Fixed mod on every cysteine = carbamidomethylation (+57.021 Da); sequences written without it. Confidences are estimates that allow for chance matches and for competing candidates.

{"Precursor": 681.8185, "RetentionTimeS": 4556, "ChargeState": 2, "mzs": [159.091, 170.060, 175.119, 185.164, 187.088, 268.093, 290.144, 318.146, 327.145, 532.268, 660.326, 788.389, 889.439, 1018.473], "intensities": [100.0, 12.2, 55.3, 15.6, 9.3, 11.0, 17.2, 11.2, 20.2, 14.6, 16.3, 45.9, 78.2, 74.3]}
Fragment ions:
- 175.119: y1 +R
- 290.144: y2 +D
- 532.268: y4 +LE
- 660.326: y5 +Q
- 788.389: y6 +Q
- 889.439: y7 +T
- 1018.473: y8 +E
- 327.145: b3-H2O
- 159.091: immonium W
Proposed sequence: ASWETQQLEDR [almost certain]
Modified residues: none; Chemical formula: C57H87N17O22; Calculated mass: 1361.6212 Da; Share of listed intensity explained: 88%; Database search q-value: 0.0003; Neutral mass: 1361.622 Da; Residues the ladder does not order: A1-W3, L8-E9

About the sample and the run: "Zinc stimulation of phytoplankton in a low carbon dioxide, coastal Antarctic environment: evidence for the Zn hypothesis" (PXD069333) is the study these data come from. Proteolysis: trypsin. Data acquired on Orbitrap Fusion.